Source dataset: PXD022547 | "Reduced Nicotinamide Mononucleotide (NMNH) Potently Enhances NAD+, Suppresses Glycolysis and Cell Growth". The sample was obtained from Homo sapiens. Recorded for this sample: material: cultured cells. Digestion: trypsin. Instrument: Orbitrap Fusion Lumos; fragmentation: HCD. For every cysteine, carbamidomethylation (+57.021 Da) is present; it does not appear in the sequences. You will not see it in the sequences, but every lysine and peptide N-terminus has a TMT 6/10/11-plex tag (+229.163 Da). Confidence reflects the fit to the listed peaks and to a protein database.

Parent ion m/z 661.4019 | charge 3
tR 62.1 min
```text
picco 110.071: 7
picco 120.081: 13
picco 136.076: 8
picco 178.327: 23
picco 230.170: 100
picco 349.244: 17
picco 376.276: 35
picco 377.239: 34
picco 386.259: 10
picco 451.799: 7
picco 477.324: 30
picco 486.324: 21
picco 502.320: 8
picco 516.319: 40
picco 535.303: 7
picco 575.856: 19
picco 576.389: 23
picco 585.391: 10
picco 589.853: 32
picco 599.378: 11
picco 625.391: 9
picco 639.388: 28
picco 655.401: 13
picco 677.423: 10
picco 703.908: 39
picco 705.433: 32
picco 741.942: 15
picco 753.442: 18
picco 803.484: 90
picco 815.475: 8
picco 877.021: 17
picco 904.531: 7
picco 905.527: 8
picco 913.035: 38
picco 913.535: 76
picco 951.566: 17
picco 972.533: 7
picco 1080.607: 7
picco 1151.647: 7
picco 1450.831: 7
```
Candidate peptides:
1) FPKAEFVEVTK, 0.99
PTMs: only the fixed ones
Formula: C86[13C]12H155N16[15N]3O23
Explained intensity: 64%
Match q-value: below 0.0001
Observed mass: 1981.184 Da
Residues whose order the peaks leave open: P2-K3
Peak labels: imm(F) (120.081); intact tag (230.170); a1 (349.244); y1 (376.276); b1 (377.239); b4++ (451.799); y2 (477.324); b5++ (516.319); y3 (576.389); b6++ (589.853); b7++ (639.388); precursor-H2O+++ (655.401); b8++ (703.908); y4 (705.433); b9++ (753.442); y10++ (803.484); y6 (951.566); y7 (1080.607); y8 (1151.647)